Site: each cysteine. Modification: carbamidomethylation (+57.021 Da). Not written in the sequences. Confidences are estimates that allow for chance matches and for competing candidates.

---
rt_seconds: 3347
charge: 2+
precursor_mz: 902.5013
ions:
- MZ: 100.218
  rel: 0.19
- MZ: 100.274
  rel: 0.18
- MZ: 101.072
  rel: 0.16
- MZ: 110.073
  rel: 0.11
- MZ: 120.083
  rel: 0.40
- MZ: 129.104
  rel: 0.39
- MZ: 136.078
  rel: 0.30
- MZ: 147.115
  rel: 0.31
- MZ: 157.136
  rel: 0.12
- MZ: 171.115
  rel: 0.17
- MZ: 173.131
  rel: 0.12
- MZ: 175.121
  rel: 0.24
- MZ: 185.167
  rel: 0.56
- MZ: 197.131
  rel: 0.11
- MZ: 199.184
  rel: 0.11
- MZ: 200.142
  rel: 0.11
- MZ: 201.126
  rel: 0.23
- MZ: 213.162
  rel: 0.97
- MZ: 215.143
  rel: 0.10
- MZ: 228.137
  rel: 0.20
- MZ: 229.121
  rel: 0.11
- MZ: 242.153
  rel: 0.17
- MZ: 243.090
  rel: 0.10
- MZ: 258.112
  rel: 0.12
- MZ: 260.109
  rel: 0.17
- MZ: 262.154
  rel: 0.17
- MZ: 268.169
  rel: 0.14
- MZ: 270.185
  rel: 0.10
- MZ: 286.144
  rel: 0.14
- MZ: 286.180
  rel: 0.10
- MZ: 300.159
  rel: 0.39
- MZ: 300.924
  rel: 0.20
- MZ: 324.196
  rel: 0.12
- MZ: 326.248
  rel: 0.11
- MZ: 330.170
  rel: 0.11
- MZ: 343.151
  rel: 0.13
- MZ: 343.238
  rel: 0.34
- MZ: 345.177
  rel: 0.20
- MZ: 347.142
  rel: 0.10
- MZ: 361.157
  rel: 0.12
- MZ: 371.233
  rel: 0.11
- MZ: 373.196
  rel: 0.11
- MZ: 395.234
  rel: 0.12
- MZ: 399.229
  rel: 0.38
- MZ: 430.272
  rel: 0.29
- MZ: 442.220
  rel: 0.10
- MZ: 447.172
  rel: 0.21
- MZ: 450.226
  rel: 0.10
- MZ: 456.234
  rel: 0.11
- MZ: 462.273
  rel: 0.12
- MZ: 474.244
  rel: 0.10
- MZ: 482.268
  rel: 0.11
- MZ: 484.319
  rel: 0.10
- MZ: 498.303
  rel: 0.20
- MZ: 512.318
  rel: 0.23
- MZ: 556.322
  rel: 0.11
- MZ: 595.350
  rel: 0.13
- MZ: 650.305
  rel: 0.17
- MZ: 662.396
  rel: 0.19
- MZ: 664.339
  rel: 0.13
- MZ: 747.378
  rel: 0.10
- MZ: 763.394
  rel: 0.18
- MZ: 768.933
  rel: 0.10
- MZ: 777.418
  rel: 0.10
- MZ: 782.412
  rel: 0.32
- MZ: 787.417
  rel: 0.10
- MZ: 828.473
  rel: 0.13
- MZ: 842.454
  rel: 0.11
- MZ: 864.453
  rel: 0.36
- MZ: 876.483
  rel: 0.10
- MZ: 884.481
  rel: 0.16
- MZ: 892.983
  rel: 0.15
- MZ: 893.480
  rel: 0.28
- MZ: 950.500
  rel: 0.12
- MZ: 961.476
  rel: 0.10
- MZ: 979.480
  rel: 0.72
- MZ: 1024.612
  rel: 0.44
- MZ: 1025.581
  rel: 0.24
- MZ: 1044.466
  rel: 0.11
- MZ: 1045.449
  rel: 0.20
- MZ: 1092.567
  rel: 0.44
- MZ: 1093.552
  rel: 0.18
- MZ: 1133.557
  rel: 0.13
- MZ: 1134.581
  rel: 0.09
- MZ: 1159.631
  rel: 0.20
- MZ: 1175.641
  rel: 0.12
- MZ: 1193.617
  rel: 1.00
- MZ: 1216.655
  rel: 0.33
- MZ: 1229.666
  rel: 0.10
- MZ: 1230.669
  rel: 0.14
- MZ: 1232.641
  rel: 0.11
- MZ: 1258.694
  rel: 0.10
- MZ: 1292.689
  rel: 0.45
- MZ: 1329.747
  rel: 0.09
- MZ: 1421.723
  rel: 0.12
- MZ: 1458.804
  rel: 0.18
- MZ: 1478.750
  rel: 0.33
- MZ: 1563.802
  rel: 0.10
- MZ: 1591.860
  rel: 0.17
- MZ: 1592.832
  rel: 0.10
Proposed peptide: IVLGEVTLDSDSLTVSR - 99%
Chemical formula: C77H134N20O29 | Monoisotopic mass: 1802.9626 Da | Protein: Heme response regulator HssR (RAK27_14855, A0AAW9K5T0) | Position in protein: 128-144 | Taxon: Carnobacterium maltaromaticum | Measured neutral mass: 1802.988 Da
Annotated peaks: 1193.617 y11 | 213.162 b2 | 979.480 y9 | 185.167 a2 | 1292.689 y12 | 1092.567 y10 | 300.159 internal LGE | 399.229 internal VLGE | 864.453 y8 | 1478.750 y14 | 175.121 y1 | 512.318 b5 | 662.396 y6 | 262.154 y2 | 286.144 internal GEV | 1421.723 y13 | 462.273 y4 | 326.248 b3 | 330.170 internal EVT | 484.319 a5 | 270.185 internal VLG | 787.417 y15-H2O^2 | 777.418 y7 | 961.476 y9-H2O

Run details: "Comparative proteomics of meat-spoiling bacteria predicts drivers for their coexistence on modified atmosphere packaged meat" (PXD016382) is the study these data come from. Sample details: material: bacterial cells; medium: meat simulation medium; time: exponential growth phase. Protease for the digest: trypsin. Instrument used: Q Exactive HF-X. Fragmentation used: HCD.